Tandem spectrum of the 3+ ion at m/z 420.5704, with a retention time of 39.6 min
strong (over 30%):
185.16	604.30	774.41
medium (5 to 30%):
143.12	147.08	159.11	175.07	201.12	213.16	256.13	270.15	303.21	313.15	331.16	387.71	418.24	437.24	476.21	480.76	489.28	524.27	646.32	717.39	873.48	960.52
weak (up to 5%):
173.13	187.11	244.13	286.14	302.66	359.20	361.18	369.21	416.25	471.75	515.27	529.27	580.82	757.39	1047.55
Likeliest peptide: VLSSVGIDADRK
Reliability: 0.99
Alternatives: n/a
Chemical formula: C53H94N16O19 | Error: +1.0 ppm | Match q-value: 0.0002 | Source protein: Large ribosomal subunit protein P2 (RvY_15730-1, A0A1D1VVY6) | Protein positions: 26-37 | Species: Ramazzottius varieornatus | Measured neutral mass: 1258.689 Da | Residues the ladder does not order: R11-K12
Ions assigned: {"internal SS-CO": 147.08, "internal SV-CO": 159.11, "internal LS-CO": 173.13, "internal SS": 175.07, "a2": 185.16, "internal SV": 187.11, "internal LS": 201.12, "b2": 213.16, "internal SVG": 244.13, "internal GID": 286.14, "y5²⁺": 302.66, "y2": 303.21, "internal SSVG": 331.16, "y6²⁺": 359.20, "b4-H2O": 369.21, "y7²⁺": 387.71, "y3": 418.24, "y8²⁺": 437.24, "y9-H2O²⁺": 471.75, "y9²⁺": 480.76, "y4": 489.28, "y10-H2O²⁺": 515.27, "y10²⁺": 524.27, "y11²⁺": 580.82, "y5": 604.30, "y6": 717.39, "y7-NH3": 757.39, "y7": 774.41, "y8": 873.48, "y9": 960.52, "y10": 1047.55}

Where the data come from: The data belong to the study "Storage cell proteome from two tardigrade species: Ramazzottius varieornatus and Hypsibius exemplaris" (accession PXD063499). Species listed for the study: Ramazzottius varieornatus and Hypsibius exemplaris. The sample: material: storage cells; treatment: starved 48 h. Digestion: trypsin. Fragmentation by HCD; spectra measured on Orbitrap Exploris 480.